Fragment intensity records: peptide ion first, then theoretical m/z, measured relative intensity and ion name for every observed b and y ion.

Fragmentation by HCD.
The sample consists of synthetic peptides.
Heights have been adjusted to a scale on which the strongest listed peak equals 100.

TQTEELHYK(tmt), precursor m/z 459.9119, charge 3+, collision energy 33
230.114	30	b2
270.173	1	y2 2+
331.161	2	b3
338.703	73	y3 2+
376.276	57	y1
395.245	24	y4 2+
459.766	22	y5 2+
524.287	18	y6 2+
539.339	100	y2
574.811	80	y7 2+
638.840	4	y8 2+
676.398	36	y3
789.482	6	y4
918.525	3	y5

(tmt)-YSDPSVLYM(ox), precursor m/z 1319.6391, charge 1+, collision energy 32
166.053	1	y1
329.117	2	y2
393.234	7	b1
442.201	1	y3
480.266	6	b2
595.292	100	b3
692.345	2	b4
725.354	1	y6
779.377	19	b5
878.446	27	b6
991.530	27	b7
1154.593	10	b8

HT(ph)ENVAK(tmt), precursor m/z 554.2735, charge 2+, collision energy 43
319.080	22	b2
376.276	73	y1
447.313	100	y2
546.381	37	y3
660.424	36	y4
789.467	28	y5